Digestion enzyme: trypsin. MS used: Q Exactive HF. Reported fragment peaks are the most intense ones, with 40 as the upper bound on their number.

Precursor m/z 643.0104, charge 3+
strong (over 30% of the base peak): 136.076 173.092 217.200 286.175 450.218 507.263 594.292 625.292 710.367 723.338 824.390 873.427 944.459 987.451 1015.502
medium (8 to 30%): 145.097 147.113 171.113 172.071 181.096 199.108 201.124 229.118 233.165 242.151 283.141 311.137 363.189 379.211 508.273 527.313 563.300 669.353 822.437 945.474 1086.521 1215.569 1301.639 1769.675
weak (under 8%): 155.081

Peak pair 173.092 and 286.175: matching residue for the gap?
The match is leucine or isoleucine (L/I): gap 113.083, residue mass 113.084.

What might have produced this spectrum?
TAIIGAVSGAAAAYFLSTDK - firm, 99%

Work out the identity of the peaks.
immonium Y: 136.076
a2: 145.097
y1: 147.113
b2-H2O: 155.081
int(IG): 171.113
b2: 173.092
int(LS): 201.124
int(IGA): 242.151
int(YF-CO): 283.141
b3: 286.175
int(YF): 311.137
y3: 363.189
y4: 450.218
b6: 527.313
y5: 563.300
y6: 710.367
y7: 873.427
y8: 944.459
y9: 1015.502
y13: 1301.639
Probably mixed in: GNPTLEVEVYTESGAFGR, 3+, precursor 642.64. Ions: b2 172.071, y5 507.263, y7 723.338, y8 824.390, y9 987.451, y10 1086.521